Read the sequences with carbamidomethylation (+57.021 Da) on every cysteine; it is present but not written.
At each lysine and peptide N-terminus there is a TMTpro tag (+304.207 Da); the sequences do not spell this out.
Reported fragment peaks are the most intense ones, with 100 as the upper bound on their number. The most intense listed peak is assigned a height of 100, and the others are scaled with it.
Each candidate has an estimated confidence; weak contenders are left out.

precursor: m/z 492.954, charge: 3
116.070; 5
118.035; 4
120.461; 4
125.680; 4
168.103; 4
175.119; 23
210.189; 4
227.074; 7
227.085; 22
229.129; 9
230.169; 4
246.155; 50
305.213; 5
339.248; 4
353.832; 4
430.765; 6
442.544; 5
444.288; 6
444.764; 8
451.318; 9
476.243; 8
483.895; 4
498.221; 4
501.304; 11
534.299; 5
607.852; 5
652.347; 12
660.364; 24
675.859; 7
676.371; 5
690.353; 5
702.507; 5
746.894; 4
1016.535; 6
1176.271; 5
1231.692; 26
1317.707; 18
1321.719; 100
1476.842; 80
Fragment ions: 175.119 y1+; 246.155 y2+; 476.243 y4+; 660.364 y6+; 1016.535 y9+; 444.764 b5++; 501.304 b6++; 1231.692 b8+; 229.129 y2-NH3+; 1476.842 parent+; 305.213 whole tag
Rank 1: RVEQALTEAR
Assignment confidence: 99%
PTMs: only the fixed ones
Monoisotopic mass: 1475.8381 Da
Intensity explained: 48%
Bonds covered: 6 of 9
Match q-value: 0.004
Measured neutral mass: 1475.840 Da

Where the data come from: Proteins were digested with trypsin. Spectrometer: Orbitrap Exploris 480. These are deconvoluted peaks, so an ion of higher charge, the precursor included, can appear at its 1+ m/z.